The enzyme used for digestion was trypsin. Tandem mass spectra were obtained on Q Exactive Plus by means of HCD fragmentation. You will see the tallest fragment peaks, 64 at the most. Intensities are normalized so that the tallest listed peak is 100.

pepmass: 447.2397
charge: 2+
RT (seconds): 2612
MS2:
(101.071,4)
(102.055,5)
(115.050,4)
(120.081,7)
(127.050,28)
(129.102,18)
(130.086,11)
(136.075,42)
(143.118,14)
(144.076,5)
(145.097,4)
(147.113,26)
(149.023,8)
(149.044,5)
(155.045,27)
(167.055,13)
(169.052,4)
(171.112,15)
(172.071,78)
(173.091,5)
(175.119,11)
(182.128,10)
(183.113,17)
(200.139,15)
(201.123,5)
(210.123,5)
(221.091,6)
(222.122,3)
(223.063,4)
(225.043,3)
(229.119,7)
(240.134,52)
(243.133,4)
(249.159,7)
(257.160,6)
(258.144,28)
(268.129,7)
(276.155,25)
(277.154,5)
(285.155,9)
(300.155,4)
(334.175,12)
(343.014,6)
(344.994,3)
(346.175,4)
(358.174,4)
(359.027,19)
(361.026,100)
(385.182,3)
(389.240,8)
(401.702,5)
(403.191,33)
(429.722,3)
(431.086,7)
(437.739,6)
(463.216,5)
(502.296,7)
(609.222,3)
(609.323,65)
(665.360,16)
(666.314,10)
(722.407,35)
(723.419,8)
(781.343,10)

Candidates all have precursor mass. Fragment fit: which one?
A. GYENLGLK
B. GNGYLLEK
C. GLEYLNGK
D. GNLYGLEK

D
Count of matched b and y ions: 2 for A, 5 for B, 4 for C and 7 for D.

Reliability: 0.98
Assigned peaks:
b2: 172.071
y5: 609.323
imm Y: 136.075
y6: 722.407
y2-H2O: 258.144
b2-NH3: 155.045
y1: 147.113
y2: 276.155
y1-H2O: 129.102
int GL: 171.112
int GL-CO: 143.118
int LYG: 334.175
y1-NH3: 130.086
b3: 285.155
y3: 389.240
int LY-CO: 249.159
b3-NH3: 268.129
a3: 257.160
int YG: 221.091
a2: 144.076
int LY: 277.154
imm E: 102.055
int YGLE: 463.216
int LE: 243.133
int GLE: 300.155